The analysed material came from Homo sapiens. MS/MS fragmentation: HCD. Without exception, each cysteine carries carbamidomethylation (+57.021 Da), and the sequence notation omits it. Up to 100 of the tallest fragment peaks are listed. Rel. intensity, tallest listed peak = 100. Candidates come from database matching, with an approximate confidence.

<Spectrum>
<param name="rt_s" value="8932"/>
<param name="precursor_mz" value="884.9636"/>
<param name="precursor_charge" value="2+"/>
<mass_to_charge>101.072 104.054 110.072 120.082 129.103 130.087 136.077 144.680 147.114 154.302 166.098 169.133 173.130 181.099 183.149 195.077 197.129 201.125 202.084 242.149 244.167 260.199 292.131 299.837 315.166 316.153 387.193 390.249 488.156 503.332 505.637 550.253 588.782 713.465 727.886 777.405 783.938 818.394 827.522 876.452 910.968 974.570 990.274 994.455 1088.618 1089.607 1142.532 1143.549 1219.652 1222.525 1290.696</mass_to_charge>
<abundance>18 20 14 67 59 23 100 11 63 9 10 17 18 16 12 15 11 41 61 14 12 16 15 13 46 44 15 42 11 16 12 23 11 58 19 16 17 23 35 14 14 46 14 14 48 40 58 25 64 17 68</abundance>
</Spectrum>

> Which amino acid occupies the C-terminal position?
Lysine (K)

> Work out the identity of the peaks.
147.114: y1 | 390.249: y3 | 503.332: y4 | 713.465: y6 | 827.522: y7 | 974.570: y8 | 1088.618: y9 | 1219.652: y10 | 1290.696: y11 | 783.938: y13^2 | 316.153: b3 | 550.253: b5 | 129.103: y1-H2O | 130.087: y1-NH3 | 876.452: prec-NH3^2 | 173.130: internal-IS-CO | 201.125: internal-IS | 104.054: imm(M) | 120.082: imm(F) | 136.077: imm(Y)

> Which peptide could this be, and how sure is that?
SDLYAMNFNPIISRK
ID confidence: 0.99

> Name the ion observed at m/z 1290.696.
The annotation at m/z 1290.696 is y11, which stands for the last 11 residues (AMNFNPIISRK), charge 1+.

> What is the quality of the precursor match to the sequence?
The calculated m/z comes out at 884.9562, for an error of +8.4 ppm.

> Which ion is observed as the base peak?
The ion imm(Y) gives the peak at m/z 136.077; it corresponds to the immonium ion of tyrosine.

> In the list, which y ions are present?
y1, y3, y4, y6, y7, y8, y9, y10, y11 and y13.